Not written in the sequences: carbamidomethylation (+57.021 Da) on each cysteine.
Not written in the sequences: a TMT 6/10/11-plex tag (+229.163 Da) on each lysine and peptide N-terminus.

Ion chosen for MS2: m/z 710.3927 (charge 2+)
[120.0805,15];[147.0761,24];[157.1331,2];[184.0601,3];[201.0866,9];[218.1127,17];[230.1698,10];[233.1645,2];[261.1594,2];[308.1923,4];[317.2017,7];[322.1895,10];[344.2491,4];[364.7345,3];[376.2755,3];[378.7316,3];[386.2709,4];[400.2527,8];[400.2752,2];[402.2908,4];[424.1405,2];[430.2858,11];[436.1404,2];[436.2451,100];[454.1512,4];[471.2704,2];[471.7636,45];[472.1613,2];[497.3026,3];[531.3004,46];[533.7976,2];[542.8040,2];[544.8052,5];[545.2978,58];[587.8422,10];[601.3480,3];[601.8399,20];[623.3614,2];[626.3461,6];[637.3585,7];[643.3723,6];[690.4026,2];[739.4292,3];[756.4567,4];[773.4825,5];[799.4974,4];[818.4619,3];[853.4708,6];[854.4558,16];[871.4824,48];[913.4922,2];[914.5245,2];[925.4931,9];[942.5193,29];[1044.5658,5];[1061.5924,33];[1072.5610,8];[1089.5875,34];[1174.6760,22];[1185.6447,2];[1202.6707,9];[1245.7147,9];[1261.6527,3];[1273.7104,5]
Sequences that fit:
1) RQELDAFLAQ (0.99)
Elemental formula: C60[13C]4H103N16[15N]O19; Theoretical neutral mass: 1418.7721 Da; Intensity explained: 77%; Bond coverage: 8 of 9; Precursor neutral mass: 1418.771 Da; Specificity: one end was not made by the enzyme
Annotation: 436.25 b_5^2+, 545.30 b_7^2+, 871.48 b_5, 471.76 b_6^2+, 1089.59 b_7, 1061.59 a_7, 942.52 b_6, 147.08 y_1, 1174.68 a_8, 601.84 b_8^2+, 218.11 y_2, 854.46 b_5-NH3, 120.08 imm. F, 230.17 tag ion, 1245.71 a_9, 925.49 b_6-NH3, 1202.67 b_8, 201.09 y_2-NH3, 1072.56 b_7-NH3, 637.36 b_9^2+, 643.37 b_3, 626.35 b_3-NH3, 853.47 b_5-H2O, 1273.71 b_9, 756.46 b_4, 386.27 b_1, 739.43 b_4-NH3, 497.30 b_2-NH3, 1185.64 b_8-NH3, 233.16 internal-FL-CO, 914.52 a_6, 261.16 internal-FL

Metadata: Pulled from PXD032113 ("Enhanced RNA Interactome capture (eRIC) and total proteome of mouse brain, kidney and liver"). In terms of species, the sample is from Mus musculus. Sample conditions: strain: C57BL/6J; genotype: wild type. Proteins were subjected to digestion with trypsin. Acquisition was done on Orbitrap Fusion Lumos.